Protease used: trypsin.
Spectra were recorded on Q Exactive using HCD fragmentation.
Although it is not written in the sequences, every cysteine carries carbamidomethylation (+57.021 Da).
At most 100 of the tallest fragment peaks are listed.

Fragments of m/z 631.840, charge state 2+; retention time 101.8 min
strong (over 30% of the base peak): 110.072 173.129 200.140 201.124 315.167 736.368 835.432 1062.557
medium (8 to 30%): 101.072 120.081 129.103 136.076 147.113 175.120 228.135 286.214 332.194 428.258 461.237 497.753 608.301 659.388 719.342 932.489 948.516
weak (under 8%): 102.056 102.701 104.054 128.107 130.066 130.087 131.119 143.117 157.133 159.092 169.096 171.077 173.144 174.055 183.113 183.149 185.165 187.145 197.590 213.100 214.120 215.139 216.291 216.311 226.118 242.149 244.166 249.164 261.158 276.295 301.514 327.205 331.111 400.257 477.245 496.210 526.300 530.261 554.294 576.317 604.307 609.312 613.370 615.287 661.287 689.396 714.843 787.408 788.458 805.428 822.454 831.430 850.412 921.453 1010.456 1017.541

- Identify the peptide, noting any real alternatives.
  TVNIVQFEANK
Confidence in the match: confident, 99%

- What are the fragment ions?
  immonium Q 101.072, immonium E 102.056, immonium F 120.081, y(1)-H2O 129.103, y(1)-NH3 130.087, y(1) 147.113, a(2) 173.129, b(2)-H2O 183.113, internal NI-CO 200.140, b(2) 201.124, internal VN 214.120, internal NI 228.135, y(2) 261.158, b(3) 315.167, internal VNI 327.205, y(3) 332.194, a(4) 400.257, b(4) 428.258, y(4) 461.237, y(5) 608.301, y(6)-NH3 719.342, y(6) 736.368, y(7) 835.432, y(8) 948.516, y(9) 1062.557

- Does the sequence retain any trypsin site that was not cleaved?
  It has none.

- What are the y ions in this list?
  y1, y2, y3, y4, y5, y6, y7, y8 and y9.

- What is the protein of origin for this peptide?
  Glycine--tRNA ligase (RCJMB04_34b10, Q5ZHR4, Gallus gallus), residues 437 to 447.